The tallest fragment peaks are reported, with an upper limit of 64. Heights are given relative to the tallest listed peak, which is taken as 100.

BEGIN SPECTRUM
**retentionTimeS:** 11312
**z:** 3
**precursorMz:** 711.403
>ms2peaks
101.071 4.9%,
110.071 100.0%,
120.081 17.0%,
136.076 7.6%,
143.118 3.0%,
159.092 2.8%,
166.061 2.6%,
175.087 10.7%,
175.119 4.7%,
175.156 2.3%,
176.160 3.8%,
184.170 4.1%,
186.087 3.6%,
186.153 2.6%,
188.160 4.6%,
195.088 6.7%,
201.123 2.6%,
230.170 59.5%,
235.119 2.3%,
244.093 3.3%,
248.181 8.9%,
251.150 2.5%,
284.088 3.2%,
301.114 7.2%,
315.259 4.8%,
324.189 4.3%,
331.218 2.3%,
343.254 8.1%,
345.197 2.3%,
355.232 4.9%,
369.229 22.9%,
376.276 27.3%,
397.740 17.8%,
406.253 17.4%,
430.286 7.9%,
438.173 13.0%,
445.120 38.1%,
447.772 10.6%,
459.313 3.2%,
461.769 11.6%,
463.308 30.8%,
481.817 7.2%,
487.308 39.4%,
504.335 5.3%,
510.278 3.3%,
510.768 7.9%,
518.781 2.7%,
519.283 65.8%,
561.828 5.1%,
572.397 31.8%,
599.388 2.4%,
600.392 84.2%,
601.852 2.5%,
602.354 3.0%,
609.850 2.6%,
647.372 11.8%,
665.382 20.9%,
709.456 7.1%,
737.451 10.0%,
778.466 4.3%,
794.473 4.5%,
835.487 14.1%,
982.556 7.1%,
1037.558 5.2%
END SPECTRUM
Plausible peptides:
1. [TMT6plex]-LSGLHGQDLFGIW[Oxidation]SK[TMT6plex] (confidence 0.90)
Elemental formula: C93[13C]8H156N22[15N]2O26
Explained intensity: 80%
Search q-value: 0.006
Fragment ions: 376.28: y1, 463.31: y2, 665.38: y3, 778.47: y4, 835.49: y5, 982.56: y6, 343.25: b1, 430.29: b2, 487.31: b3, 600.39: b4, 737.45: b5, 369.23: b5(2+), 794.47: b6, 397.74: b6(2+), 461.77: b7(2+), 1037.56: b8, 519.28: b8(2+), 647.37: y3-H2O, 324.19: y3-H2O(2+), 510.28: b8-H2O(2+), 510.77: b8-NH3(2+), 315.26: a1, 459.31: a3, 572.40: a4, 709.46: a5, 186.09: int GQ, 195.09: int HG, 244.09: int QD, 251.15: int LH, 301.11: int GQD, 438.17: int HGQD, 101.07: imm(Q), 110.07: imm(H), 120.08: imm(F), 159.09: imm(W), 230.17: cleaved tag

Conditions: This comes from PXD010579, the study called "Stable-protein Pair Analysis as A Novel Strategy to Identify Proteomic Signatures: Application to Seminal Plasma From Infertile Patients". The sample under study is from Homo sapiens. Sample conditions: material: seminal plasma. The peptides come from proteins digested with trypsin. Spectra were acquired by HCD fragmentation; the instrument was LTQ Orbitrap Velos.